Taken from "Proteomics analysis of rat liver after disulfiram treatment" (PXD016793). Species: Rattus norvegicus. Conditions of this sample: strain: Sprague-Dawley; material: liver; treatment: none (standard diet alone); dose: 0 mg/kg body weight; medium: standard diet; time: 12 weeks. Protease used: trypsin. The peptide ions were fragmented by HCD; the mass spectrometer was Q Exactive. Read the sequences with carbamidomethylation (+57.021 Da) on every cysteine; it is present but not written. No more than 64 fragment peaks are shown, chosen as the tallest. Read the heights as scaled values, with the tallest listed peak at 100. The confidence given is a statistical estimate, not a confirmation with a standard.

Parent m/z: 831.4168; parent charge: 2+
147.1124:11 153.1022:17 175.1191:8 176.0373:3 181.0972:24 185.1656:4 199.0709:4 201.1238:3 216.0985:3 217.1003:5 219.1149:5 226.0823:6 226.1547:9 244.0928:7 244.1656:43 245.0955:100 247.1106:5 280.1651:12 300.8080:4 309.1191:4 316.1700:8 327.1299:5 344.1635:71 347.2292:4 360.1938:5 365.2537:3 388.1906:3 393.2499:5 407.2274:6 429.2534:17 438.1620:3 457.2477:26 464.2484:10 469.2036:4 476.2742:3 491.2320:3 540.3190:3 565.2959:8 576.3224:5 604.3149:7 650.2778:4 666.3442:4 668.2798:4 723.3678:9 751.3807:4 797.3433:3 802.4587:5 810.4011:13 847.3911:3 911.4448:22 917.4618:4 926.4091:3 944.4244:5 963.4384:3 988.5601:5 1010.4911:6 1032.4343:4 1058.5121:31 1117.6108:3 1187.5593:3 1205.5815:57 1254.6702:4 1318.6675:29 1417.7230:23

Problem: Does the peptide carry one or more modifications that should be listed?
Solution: Yes, the peptide bears oxidation on M2.

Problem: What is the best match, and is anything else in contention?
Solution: PM[+15.9949]VIFFTSGTTGYPK
Estimated confidence: strong, 95%
Other candidates: P[+15.9949]MVIFFTSGTTGYPK, very weak, 5%

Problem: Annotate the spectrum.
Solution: 147.11 -> y1, 244.17 -> y2, 407.23 -> y3, 464.25 -> y4, 565.30 -> y5, 666.34 -> y6, 723.37 -> y7, 810.40 -> y8, 911.44 -> y9, 1058.51 -> y10, 1205.58 -> y11, 1318.67 -> y12, 1417.72 -> y13, 245.10 -> b2, 344.16 -> b3, 457.25 -> b4, 604.31 -> b5, 751.38 -> b6, 226.15 -> y2-H2O, 1187.56 -> y11-H2O, 181.10 -> b2-CH4SO, 280.17 -> b3-CH4SO, 393.25 -> b4-CH4SO, 540.32 -> b5-CH4SO, 217.10 -> a2, 316.17 -> a3, 429.25 -> a4, 576.32 -> a5, 219.11 -> internal M[+15.9949]V-CO, 247.11 -> internal M[+15.9949]V, 360.19 -> internal M[+15.9949]VI

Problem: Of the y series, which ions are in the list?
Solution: y1, y2, y3, y4, y5, y6, y7, y8, y9, y10, y11, y12 and y13.

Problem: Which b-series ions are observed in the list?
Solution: b2, b3, b4, b5 and b6.

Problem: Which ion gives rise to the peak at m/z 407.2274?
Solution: The peak at m/z 407.2274 is the ion y3, which here means the last 3 residues (YPK), charge 1+.

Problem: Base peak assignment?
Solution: The ion b2 accounts for m/z 245.0955: the first 2 residues (PM), charge 1+.